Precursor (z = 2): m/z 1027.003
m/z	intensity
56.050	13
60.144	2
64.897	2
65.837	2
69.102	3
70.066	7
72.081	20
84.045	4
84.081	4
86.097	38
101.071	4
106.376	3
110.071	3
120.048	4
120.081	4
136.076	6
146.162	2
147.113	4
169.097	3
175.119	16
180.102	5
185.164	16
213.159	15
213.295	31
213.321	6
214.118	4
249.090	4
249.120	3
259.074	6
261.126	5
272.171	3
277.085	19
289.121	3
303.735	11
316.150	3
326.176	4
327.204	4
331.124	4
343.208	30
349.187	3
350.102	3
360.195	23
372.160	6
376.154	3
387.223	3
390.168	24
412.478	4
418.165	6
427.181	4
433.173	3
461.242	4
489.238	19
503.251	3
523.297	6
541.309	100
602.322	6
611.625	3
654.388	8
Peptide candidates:
* VIM(+15.99)ELM(+15.99)DAVDSYIPTPAR (90%)
PTMs: oxidation on M3 and oxidation on M6 | Matched intensity: 72% | Bond coverage: 8 of 17 | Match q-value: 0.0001 | Measured neutral mass: 2051.991 Da
Fragment assignments: 70.07 [imm(P)], 72.08 [imm(V)], 84.05 [imm(E-H2O)], 86.10 [imm(L/I)], 136.08 [imm(Y)], 169.10 [internal PA], 175.12 [y1], 185.16 [a2], 213.16 [b2], 249.09 [internal M(+15.99)E-CO], 259.07 [internal M(+15.99)E-H2O], 261.13 [internal IM(+15.99)], 277.09 [internal M(+15.99)E], 343.21 [y3], 360.20 [b3], 372.16 [internal IM(+15.99)E-H2O], 376.15 [internal LM(+15.99)D], 390.17 [internal IM(+15.99)E], 433.17 [internal M(+15.99)DAV], 461.24 [a4], 489.24 [b4], 503.25 [internal IM(+15.99)EL], 523.30 [y5-H2O], 541.31 [y5], 602.32 [b5], 654.39 [y6]

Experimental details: The sample was obtained from Fructobacillus tropaeoli. Experimental condition: strain: CRL 2034; material: cell-free extract; medium: MRSf; time: 24 h growth; extract: size-exclusion chromatography selenium peak fraction, trypsin digest. The digesting enzyme was trypsin. These are HCD spectra acquired on Q Exactive HF.